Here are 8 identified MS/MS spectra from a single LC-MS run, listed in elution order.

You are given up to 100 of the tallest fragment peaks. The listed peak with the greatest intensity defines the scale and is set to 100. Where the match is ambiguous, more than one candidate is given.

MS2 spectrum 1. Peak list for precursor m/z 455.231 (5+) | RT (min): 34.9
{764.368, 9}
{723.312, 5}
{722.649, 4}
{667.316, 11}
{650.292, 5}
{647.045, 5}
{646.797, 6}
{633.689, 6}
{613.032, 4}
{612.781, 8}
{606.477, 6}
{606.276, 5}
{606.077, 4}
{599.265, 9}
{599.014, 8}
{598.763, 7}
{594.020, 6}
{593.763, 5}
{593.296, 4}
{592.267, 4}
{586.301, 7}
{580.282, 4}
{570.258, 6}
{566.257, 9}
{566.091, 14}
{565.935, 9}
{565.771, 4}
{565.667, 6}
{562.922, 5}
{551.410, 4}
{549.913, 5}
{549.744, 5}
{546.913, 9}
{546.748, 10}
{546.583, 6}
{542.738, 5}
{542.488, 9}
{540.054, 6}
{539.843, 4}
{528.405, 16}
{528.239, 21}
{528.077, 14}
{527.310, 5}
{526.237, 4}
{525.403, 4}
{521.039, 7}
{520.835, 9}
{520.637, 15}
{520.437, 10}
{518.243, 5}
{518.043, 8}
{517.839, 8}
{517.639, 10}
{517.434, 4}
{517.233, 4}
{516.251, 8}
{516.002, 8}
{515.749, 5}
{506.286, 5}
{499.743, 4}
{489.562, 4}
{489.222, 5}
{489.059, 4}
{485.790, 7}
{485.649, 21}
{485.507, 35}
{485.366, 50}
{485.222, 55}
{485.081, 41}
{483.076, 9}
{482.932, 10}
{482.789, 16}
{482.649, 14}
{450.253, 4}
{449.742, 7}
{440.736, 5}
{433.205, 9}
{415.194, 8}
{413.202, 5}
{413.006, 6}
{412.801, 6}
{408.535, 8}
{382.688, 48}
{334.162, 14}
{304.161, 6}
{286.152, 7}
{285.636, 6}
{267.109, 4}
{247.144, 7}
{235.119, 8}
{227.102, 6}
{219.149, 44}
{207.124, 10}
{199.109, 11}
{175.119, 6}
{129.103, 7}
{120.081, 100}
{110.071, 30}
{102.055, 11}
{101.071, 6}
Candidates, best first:
#1 REETGEEKQSSLEEISKHR (prob. 90%)
Molecular formula: C92H154N30O37 | Matched intensity: 10%
Ion assignments:
immonium H 110.071
immonium E 102.055
b3+ 415.194
b4+ 516.251
b2+ 286.152
y15+++ 586.301
y7++ 449.742
immonium Q 101.071
y1+ 175.119
y8++ 506.286
y4+ 527.310
y7-H2O++ 440.736

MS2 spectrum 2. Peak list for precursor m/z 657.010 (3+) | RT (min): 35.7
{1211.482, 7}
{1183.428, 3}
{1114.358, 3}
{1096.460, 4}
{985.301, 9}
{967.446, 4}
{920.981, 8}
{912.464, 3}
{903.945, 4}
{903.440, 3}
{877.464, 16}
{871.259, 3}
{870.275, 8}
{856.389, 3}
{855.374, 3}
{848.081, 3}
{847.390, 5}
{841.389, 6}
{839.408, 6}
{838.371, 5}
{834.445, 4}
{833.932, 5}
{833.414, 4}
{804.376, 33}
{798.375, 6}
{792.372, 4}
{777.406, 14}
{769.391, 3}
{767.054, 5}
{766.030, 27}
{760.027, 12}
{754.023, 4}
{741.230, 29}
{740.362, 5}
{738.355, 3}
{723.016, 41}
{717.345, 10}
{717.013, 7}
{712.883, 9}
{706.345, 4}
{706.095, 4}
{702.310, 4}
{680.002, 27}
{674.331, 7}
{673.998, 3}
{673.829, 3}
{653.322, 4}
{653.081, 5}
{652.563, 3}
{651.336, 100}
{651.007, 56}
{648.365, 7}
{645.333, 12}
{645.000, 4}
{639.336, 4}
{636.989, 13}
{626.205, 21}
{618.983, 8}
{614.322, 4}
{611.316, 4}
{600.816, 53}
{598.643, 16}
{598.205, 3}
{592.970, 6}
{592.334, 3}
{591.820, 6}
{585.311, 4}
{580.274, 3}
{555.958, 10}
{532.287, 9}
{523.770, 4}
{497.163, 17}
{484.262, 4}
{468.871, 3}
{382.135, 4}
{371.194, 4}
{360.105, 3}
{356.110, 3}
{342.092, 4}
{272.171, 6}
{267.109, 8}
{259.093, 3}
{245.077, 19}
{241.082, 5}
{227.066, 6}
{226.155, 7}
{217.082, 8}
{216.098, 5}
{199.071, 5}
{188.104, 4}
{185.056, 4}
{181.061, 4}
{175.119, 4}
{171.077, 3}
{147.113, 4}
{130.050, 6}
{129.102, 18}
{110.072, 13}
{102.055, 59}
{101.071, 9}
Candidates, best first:
#1 QSSLEEISKHRAEAQQK (prob. 99%)
Molecular formula: C81H137N27O30 | Matched intensity: 37%
Ion assignments:
precursor-NH3+++ 651.336
immonium E 102.055
precursor-H2O+++ 651.007
y1-H2O+ 129.102
y15++ 877.464
y13++ 777.406
immonium H 110.072
y12++ 712.883
a1+ 101.071
y16++ 920.981
y11++ 648.365
y10++ 591.820
b15-NH3++ 839.408
b2-NH3+ 199.071
b2+ 216.098
y1+ 147.113
b16-NH3++ M+1 903.945
y16+++ 614.322
y8++ 484.262
b11-H2O++ 639.336
y15+++ 585.311
a2+ 188.104
y16-NH3++ 912.464
b16-NH3++ 903.440

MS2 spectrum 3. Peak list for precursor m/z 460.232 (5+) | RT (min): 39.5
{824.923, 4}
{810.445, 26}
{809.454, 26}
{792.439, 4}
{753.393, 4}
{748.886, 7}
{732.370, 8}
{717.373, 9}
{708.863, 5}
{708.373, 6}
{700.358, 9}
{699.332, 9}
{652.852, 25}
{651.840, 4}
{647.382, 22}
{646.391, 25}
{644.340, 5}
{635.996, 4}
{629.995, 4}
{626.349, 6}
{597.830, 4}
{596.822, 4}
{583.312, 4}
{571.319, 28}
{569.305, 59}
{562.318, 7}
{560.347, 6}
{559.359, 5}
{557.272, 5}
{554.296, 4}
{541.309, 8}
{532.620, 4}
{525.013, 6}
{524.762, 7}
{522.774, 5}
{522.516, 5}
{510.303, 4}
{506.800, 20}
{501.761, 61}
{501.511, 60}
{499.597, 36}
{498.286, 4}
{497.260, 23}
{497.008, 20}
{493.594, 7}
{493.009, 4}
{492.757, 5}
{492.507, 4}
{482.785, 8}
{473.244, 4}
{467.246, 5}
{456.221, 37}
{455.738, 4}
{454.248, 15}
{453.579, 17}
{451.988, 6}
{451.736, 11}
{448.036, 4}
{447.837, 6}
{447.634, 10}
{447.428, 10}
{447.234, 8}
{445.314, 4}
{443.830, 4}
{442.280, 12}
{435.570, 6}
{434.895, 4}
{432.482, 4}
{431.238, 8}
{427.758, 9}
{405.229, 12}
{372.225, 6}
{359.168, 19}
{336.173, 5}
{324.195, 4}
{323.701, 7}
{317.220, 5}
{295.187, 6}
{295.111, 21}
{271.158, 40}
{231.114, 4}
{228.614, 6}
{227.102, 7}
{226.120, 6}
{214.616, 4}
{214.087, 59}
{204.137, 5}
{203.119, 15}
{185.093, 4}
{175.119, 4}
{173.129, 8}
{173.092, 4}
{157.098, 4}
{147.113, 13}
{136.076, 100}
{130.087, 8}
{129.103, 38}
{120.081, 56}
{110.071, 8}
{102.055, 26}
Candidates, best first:
#1 FM[Oxidation]PEKGSAEYEELRKNPQK (prob. 99%)
Molecular formula: C100H157N27O33S | Matched intensity: 32%
Ion assignments:
immonium Y 136.076
immonium F 120.081
y1-H2O+ 129.103
y9++ 571.319
immonium E 102.055
y10++ 652.852
b2+ 295.111
y8++ 506.800
y1+ 147.113
y7++ 442.280
precursor-CH4SO^5 447.428
y11++ 717.373
y1-NH3+ 130.087
y9-H2O++ 562.318
y10+++ 435.570
y3+ 372.225
y7+++ 295.187
y11-H2O++ 708.373
y10-NH3++ 644.340
y11-NH3++ 708.863
y14++ 824.923
y8-NH3++ 498.286
y16+++ 635.996
b2-CH4SO+ 231.114
Likely interfering peptide: SRDPIYSNKLGK, charge 3, m/z 459.92; its peaks: y3+ 317.220, b3+ 359.168, y4+ 445.314, b4+ 456.221, y5+ 559.359, b5+ 569.305, y6+ 646.391, b6+ 732.370, y7+ 809.454

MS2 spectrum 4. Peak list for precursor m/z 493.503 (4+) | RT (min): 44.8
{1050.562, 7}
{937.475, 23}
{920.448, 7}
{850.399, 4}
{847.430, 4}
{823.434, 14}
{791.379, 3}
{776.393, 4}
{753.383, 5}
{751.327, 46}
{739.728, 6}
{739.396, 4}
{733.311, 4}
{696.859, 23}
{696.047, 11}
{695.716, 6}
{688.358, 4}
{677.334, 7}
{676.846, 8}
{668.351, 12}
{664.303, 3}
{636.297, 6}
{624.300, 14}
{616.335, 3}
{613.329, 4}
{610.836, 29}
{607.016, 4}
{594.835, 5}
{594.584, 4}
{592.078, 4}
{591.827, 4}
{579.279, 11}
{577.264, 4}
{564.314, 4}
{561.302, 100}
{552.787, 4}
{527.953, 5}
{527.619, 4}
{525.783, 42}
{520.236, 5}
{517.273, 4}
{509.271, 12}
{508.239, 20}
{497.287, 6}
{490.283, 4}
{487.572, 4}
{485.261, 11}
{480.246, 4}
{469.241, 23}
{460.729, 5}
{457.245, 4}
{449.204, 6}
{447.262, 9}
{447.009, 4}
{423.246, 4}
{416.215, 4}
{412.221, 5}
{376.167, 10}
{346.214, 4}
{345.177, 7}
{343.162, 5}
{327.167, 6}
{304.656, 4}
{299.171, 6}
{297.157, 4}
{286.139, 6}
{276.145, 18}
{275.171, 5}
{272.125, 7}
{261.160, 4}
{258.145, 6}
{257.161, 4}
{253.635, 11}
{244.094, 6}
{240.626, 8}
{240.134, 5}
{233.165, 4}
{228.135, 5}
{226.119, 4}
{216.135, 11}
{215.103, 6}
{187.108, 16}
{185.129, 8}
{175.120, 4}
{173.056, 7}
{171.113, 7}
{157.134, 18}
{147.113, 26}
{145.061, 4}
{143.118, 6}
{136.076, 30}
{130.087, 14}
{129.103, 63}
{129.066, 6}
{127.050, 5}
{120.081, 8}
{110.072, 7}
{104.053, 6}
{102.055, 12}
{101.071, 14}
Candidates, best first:
#1 SKEYAGDVALNAKDYAQK (prob. 99%)
Molecular formula: C86H135N23O30 | Matched intensity: 73%
Ion assignments:
y10++ 561.302
y1-H2O+ 129.103
b7+ 751.327
y9++ 525.783
immonium Y 136.076
y11++ 610.836
y1+ 147.113
y8+ 937.475
y8++ 469.241
y13++ 696.859
b4+ 508.239
internal-AL-CO 157.134
internal-DV-CO 187.108
y7+ 823.434
y1-NH3+ 130.087
immonium Q 101.071
y5+ 624.300
y4+ 509.271
immonium E 102.055
y12++ 668.351
b2+ 216.135
b5+ 579.279
b7++ 376.167
internal-AL 185.129
b3+ 345.177
y8-NH3+ 920.448
internal-GDV 272.125
y9+ 1050.562
internal-GD 173.056
internal-VA 171.113
internal-ALN 299.171
internal-AG 129.066
internal-DVA 286.139
y2-NH3+ 258.145
internal-AGD 244.094
b6+ 636.297
internal-DV 215.103
internal-VA-CO 143.118
b3-H2O+ 327.167
internal-AGDV 343.162
y8-NH3++ 460.729
y7++ 412.221
internal-LN 228.135
y2+ 275.171
y9-NH3++ 517.273
b8+ 850.399
a4+ 480.246
internal-GD-CO 145.061
y10-NH3++ 552.787
b7-H2O+ 733.311
y2-H2O+ 257.161

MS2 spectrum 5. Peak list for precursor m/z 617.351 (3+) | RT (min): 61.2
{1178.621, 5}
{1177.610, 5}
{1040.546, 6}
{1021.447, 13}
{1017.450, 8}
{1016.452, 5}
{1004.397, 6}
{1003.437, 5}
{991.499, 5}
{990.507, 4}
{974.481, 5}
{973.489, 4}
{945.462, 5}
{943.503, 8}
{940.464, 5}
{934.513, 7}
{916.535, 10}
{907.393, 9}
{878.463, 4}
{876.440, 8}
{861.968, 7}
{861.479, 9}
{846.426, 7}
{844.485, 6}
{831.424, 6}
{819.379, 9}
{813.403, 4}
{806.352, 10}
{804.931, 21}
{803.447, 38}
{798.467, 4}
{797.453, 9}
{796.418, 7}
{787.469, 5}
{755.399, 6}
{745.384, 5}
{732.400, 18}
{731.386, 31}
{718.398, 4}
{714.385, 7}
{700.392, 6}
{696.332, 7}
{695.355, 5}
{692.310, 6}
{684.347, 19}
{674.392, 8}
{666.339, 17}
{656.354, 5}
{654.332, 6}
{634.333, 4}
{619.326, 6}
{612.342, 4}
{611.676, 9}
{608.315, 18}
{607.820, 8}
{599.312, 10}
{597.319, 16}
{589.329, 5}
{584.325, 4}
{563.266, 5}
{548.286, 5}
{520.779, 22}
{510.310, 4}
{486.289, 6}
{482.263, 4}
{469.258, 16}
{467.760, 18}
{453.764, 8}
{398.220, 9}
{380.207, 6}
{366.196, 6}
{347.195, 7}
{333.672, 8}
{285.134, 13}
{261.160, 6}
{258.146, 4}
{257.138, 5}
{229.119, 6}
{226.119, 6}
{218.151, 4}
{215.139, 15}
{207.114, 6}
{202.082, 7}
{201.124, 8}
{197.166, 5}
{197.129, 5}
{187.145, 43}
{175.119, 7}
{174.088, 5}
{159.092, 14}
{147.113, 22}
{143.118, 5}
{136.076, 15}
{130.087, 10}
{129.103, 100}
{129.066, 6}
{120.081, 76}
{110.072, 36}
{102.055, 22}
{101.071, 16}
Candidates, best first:
#1 KIVNLDNHIALAC[Carbamidomethyl]AGLK (prob. 99%)
Molecular formula: C81H140N24O23S | Matched intensity: 29%
Ion assignments:
y1-H2O+ 129.103
y8+ 803.447
immonium H 110.072
y1+ 147.113
y15++ 804.931
b8++ 467.760
y9+ 916.535
y1-NH3+ 130.087
b7+ 797.453
y16++ 861.479
precursor-NH3+++ 611.676
b8+ 934.513
y15-NH3++ 796.418
y14++ 755.399
y6+ 619.326
y5+ 548.286
y11++ 584.325
Likely interfering peptide: HFLAQSFNTNEDTAEK, charge 3, m/z 617.96; its peaks: b2+ 285.134, y3+ 347.195, b3+ 398.220, b4+ 469.258, y5+ 563.266, b5+ 597.319, b6+ 684.347, y6+ 692.310, y7+ 806.352, b8+ 945.462, y9+ 1021.447

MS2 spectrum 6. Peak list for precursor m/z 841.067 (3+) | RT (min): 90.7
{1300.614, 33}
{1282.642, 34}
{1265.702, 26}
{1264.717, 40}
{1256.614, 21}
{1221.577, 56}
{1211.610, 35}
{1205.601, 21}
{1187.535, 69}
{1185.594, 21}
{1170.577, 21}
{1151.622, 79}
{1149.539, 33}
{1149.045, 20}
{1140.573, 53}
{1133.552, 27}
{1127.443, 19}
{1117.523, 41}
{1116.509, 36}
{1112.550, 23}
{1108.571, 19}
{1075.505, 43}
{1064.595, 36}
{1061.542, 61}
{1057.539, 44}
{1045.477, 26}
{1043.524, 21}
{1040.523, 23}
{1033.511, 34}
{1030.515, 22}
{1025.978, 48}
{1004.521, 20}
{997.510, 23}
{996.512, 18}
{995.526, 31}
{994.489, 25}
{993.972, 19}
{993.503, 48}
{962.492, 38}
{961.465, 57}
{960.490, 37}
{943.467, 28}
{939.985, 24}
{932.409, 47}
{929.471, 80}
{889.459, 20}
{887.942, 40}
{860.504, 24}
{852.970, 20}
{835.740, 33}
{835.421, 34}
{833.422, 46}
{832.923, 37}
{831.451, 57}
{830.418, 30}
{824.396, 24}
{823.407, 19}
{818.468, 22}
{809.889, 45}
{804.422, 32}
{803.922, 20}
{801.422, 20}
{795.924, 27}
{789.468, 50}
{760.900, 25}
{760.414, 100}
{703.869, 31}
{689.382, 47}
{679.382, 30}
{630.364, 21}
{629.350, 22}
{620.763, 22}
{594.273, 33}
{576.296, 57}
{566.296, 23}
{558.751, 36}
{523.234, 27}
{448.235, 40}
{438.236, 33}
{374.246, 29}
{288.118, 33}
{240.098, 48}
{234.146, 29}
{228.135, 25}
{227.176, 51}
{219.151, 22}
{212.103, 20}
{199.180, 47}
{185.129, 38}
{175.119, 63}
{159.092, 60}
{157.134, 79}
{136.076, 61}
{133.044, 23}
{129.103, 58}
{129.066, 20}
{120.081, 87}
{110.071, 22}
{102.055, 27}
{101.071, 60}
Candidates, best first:
#1 DTHGYVGSDLAALC[Carbamidomethyl]TEAALQC[Carbamidomethyl]IR (prob. 99%)
Molecular formula: C105H169N31O37S2 | Matched intensity: 29%
Ion assignments:
y6+ 760.414
b12+ 1187.535
y1+ 175.119
y9+ 1061.542
immonium Y 136.076
immonium Q 101.071
y7+ 831.451
y4+ 576.296
y10+ 1221.577
y5+ 689.382
y16-NH3++ 887.942
y3+ 448.235
y8+ 960.490
b11+ 1116.509
b11++ 558.751
b13+ 1300.614
b12++ 594.273
y8-NH3+ 943.467
b10++ 523.234
immonium E 102.055
b10+ 1045.477
immonium C(cam) 133.044
immonium H 110.071
y9-H2O+ 1043.524

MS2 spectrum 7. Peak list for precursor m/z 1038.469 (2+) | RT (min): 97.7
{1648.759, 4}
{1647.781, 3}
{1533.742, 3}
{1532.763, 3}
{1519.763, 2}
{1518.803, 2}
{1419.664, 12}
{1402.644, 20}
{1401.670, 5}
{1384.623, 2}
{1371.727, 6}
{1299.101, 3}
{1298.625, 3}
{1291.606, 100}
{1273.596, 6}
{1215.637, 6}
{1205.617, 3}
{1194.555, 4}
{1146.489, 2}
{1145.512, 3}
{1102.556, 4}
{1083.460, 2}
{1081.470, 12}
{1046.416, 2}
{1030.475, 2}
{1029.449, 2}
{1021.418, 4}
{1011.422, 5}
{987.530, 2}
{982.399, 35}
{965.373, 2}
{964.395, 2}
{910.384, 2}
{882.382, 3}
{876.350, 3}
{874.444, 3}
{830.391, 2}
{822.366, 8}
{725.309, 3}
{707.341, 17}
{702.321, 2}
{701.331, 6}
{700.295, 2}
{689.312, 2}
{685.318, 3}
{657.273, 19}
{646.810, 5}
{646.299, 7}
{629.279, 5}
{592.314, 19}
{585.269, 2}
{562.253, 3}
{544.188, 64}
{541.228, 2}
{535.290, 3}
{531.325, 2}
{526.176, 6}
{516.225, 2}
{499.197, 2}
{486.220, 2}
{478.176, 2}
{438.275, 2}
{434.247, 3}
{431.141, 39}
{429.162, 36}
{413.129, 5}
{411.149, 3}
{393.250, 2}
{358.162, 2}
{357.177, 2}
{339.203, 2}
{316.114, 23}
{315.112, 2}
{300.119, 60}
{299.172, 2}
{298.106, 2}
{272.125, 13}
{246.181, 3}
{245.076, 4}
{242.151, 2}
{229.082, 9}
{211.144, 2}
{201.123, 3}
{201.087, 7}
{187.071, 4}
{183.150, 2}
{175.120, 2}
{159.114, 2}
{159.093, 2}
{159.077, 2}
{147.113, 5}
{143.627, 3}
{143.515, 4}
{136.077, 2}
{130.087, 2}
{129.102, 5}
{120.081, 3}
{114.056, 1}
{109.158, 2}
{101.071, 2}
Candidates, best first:
#1 [Acetyl]-ADAEDIEPLVC[Carbamidomethyl]DNGTGMVK (prob. 95%)
Molecular formula: C85H138N22O34S2 | Matched intensity: 54%
Ion assignments:
b5+ 544.188
b3+ 300.119
internal-DAED 431.141
b4+ 429.162
internal-DAE 316.114
y13-NH3+ 1402.644
b6+ 657.273
y6+ 592.314
a3+ 272.125
y13+ 1419.664
b2+ 229.082
a2+ 201.087
y12-NH3+ 1273.596
b5-H2O+ 526.176
y13-H2O++ 701.331
a6+ 629.279
y1-H2O+ 129.102
y1+ 147.113
internal-DA 187.071
internal-ED 245.076
y15+ 1647.781
y2+ 246.181
y4+ 434.247
y14+ 1532.763
y5+ 535.290
b4-H2O+ 411.149
internal-DAE-H2O 298.106
internal-PL 211.144
internal-EDI 358.162
internal-PLVC[Carbamidomethyl]D 585.269
y1-NH3+ 130.087
internal-PL-CO 183.150
internal-GT 159.077
y9-NH3+ 964.395
b1+ 114.056

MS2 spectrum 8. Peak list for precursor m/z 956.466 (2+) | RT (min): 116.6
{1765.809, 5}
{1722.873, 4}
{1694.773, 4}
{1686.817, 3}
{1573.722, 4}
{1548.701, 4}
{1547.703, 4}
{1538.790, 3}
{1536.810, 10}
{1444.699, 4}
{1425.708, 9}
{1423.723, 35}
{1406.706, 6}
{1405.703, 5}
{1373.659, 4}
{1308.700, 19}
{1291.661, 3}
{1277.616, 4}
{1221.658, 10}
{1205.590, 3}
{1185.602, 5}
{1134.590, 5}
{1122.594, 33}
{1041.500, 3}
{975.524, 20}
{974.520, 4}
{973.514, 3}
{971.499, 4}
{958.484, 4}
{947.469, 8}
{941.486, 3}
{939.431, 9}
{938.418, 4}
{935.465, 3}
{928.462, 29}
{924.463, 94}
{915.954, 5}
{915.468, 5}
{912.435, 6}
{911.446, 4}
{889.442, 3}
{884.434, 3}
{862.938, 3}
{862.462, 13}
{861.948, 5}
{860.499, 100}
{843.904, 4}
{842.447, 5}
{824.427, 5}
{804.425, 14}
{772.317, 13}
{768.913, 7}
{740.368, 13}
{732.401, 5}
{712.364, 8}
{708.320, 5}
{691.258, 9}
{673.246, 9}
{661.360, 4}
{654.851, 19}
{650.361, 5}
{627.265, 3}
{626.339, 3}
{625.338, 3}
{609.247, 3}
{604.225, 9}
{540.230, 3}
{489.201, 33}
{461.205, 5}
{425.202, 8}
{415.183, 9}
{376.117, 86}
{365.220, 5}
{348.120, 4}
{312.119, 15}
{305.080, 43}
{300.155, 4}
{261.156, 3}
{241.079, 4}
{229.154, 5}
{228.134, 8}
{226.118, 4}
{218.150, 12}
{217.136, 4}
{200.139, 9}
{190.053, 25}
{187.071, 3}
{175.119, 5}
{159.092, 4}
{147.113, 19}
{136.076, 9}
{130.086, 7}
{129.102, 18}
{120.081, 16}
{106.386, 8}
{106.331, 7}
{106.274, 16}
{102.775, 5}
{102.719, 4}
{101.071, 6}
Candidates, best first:
#1 [Acetyl]-M[Oxidation]DAIDSVFDPLREFAK (prob. 99%)
Molecular formula: C85H130N20O28S | Matched intensity: 72%
Ion assignments:
y7+ 860.499
precursor-CH4SO++ 924.463
b3+ 376.117
b2+ 305.080
y12+ 1423.723
b4+ 489.201
y9+ 1122.594
b1+ 190.053
y8+ 975.524
y11++ 654.851
y11+ 1308.700
y1+ 147.113
y1-H2O+ 129.102
immonium F 120.081
b3-CH4SO+ 312.119
y14++ 804.425
b7-H2O+ 772.317
y2+ 218.150
y10+ 1221.658
y13+ 1536.810
y2-H2O+ 200.139
b6+ 691.258
b6-H2O+ 673.246
b5+ 604.225
internal-DAID 415.183
b4-CH4SO+ 425.202
y12++ 712.364
y1-NH3+ 130.086
y13++ 768.913
y12-NH3+ 1406.706
y3+ 365.220
b15+ 1765.809
y5+ 650.361
a4+ 461.205
y12-H2O+ 1405.703
b2-CH4SO+ 241.079
a3+ 348.120
b13+ M+1 1548.701
internal-DAI 300.155
b14+ 1694.773
y15+ 1722.873
b13+ 1547.703
b5-CH4SO+ 540.230
y11-NH3+ 1291.661
internal-DA 187.071
b6-CH4SO+ 627.265

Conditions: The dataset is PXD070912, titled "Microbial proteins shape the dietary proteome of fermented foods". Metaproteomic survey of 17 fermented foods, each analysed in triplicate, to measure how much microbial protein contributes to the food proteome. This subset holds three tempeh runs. The sample: material: tempeh; extract: SDS lysate, S-Trap tryptic peptides. Digestion: trypsin. Instrument: Orbitrap Exploris 480 (fragmentation by HCD).